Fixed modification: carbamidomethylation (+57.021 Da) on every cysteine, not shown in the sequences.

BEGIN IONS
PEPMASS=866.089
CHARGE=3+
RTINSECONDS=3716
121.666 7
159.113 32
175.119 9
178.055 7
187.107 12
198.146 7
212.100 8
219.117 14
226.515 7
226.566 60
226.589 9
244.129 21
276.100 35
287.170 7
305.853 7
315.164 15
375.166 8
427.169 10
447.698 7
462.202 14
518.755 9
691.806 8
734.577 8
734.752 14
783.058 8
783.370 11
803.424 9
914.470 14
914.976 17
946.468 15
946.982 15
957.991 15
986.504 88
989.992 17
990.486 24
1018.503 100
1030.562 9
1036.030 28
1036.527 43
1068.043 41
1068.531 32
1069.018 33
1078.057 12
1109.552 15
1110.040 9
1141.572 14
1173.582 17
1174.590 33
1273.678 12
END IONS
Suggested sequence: SVGAM[Oxidation]VGSGGIVAITEDRCM[Oxidation]VEVAR 0.90
Intensity explained: 59%; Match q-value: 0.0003
Assigned peaks: 159.113 -> a2, 175.119 -> y1, 187.107 -> b2, 244.129 -> b3, 276.100 -> internal-GAM[Oxidation], 287.170 -> y5(2+), 315.164 -> b4, 462.202 -> b5, 518.755 -> y8(2+), 783.370 -> y13(2+), 914.470 -> y17-64(2+), 914.976 -> y17-64(2+)+i, 946.468 -> y17(2+), 957.991 -> y18-64(2+), 986.504 -> y19-64(2+), 989.992 -> y18(2+), 990.486 -> y18(2+)+i, 1018.503 -> y19(2+), 1036.030 -> y20-64(2+), 1036.527 -> y20-64(2+)+i, 1068.043 -> y20(2+)

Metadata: Species: Fervidobacterium changbaicum. Comparative shotgun proteomics of the thermophilic bacterium Fervidobacterium changbaicum CBS-1 grown anaerobically on chicken feather or glucose as sole carbon source. Cellular proteome and exoproteome were analysed to find enzymes involved in feather keratin degradation. The sample: strain: CBS-1; genome: CP026721. The protease used was trypsin. Instrument used: Orbitrap Exploris 480.